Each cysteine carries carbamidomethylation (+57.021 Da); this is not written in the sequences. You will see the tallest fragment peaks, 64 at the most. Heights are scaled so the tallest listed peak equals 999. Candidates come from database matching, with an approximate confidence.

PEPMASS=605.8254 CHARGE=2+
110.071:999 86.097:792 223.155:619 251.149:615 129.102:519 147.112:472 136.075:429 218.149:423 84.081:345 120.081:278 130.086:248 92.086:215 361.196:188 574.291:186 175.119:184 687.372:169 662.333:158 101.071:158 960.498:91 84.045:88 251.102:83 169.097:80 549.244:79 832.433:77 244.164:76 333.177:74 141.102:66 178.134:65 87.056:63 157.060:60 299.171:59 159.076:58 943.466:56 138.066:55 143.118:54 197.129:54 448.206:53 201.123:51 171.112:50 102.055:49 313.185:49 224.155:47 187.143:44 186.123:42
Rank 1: HLQAVLTDDAK (0.99)
Mods: none | Elemental formula: C52H87N15O18 | Error: +0.7 ppm | Explained intensity: 73% | Backbone bonds with an ion: 8 of 10 | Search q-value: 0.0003 | Measured neutral mass: 1209.636 Da
Ions assigned: y1 = 147.112; y2 = 218.149; y3 = 333.177; y4 = 448.206; y5 = 549.244; y6 = 662.333; y8 = 832.433; y9 = 960.498; b2 = 251.149; y1-H2O = 129.102; y1-NH3 = 130.086; y2-NH3 = 201.123; y9-NH3 = 943.466; b3-H2O = 361.196; a2 = 223.155; int AV-CO = 143.118; int AV = 171.112; int QAV = 299.171; int LQA = 313.185; imm. Q-NH3 = 84.045; imm. K-NH3 = 84.081; imm. L/I = 86.097; imm. Q = 101.071; imm. H = 110.071

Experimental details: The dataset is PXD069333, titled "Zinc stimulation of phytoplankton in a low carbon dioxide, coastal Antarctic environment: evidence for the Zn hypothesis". Recorded for this sample: organism: marine phytoplankton community (marine metagenome); material: seawater particulate biomass on GFF filter; setting: coastal Antarctic surface ocean, shipboard incubation. Peptides were generated by digestion with trypsin. The spectra were recorded on Orbitrap Fusion.